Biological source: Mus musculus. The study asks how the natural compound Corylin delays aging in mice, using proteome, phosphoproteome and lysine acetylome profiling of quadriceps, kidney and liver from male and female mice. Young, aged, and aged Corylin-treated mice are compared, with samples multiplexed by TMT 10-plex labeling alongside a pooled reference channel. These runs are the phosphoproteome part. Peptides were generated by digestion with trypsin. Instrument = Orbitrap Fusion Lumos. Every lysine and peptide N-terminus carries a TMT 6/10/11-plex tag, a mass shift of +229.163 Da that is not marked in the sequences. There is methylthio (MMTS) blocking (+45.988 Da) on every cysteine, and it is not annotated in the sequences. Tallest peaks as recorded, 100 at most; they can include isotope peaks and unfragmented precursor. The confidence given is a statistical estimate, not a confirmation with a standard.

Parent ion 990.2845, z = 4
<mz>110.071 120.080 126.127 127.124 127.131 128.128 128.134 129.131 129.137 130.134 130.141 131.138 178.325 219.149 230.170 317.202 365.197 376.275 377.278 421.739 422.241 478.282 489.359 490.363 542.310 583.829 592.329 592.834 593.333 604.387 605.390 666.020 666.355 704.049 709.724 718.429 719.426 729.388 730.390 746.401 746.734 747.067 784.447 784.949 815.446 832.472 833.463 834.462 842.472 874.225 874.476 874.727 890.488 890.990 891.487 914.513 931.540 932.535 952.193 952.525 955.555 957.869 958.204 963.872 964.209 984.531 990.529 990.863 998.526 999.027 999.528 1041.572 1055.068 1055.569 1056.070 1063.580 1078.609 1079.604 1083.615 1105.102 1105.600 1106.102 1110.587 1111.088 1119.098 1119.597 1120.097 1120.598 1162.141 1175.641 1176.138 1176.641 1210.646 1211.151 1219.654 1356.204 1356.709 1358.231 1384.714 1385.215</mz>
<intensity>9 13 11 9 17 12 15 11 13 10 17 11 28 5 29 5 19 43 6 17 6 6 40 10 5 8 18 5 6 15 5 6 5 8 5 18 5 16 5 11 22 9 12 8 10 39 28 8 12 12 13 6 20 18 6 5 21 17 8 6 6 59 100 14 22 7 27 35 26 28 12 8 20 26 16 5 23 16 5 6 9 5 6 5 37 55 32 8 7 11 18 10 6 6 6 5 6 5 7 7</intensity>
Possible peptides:
- SFQHLLQTLNRPDSELQLSTGN[Deamidated]GLFVNNDLK (95%)
Molecular formula: C169[13C]8H283N45[15N]2O55
Theoretical neutral mass: 3957.1002 Da
Precursor mass error: +2.2 ppm
Share of listed intensity explained: 67%
Cleavages seen: 19 of 30
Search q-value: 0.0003
Stretches of unproven order: F2-Q3, T8-R11, P12-D13, S14-E15, S19-L24
Interpreted peaks: 110.071 immonium H, 120.080 immonium F, 126.127 reporter, 127.124 reporter, 127.131 reporter, 128.128 reporter, 128.134 reporter, 129.131 reporter, 129.137 reporter, 130.134 reporter, 130.141 reporter, 131.138 reporter, 230.170 cleaved tag, 317.202 b1, 365.197 b4(2+), 376.275 y1, 377.278 y1 isotope, 421.739 b5(2+), 422.241 b5(2+) isotope, 478.282 b6(2+), 489.359 y2, 490.363 y2 isotope, 542.310 b7(2+), 583.829 b8-18(2+), 592.329 b3, 593.333 b3 isotope, 604.387 y3, 605.390 y3 isotope, 666.020 b15(3+), 666.355 b15(3+) isotope, 718.429 y4, 719.426 y4 isotope, 729.388 b4, 730.390 b4 isotope, 746.401 b17(3+), 746.734 b17(3+) isotope, 747.067 b17(3+) 2nd isotope, 784.447 b11(2+), 784.949 b11(2+) isotope, 815.446 y5-17, 832.472 y5, 842.472 b5, 890.488 b13(2+), 890.990 b13(2+) isotope, 891.487 b13(2+) 2nd isotope, 914.513 y6-17, 931.540 y6, 955.555 b6, 998.526 b15(2+), 999.027 b15(2+) isotope, 999.528 b15(2+) 2nd isotope, 1055.068 b16(2+), 1055.569 b16(2+) isotope, 1056.070 b16(2+) 2nd isotope, 1078.609 y7, 1079.604 y7 isotope, 1083.615 b7, 1110.587 b17-17(2+), 1111.088 b17-17(2+) isotope, 1119.098 b17(2+), 1119.597 b17(2+) isotope, 1120.097 b17(2+) 2nd isotope, 1120.598 b17(2+) 3rd isotope, 1175.641 b18(2+), 1176.138 b18(2+) isotope, 1176.641 b18(2+) 2nd isotope, 1210.646 b19-17(2+), 1211.151 b19-17(2+) isotope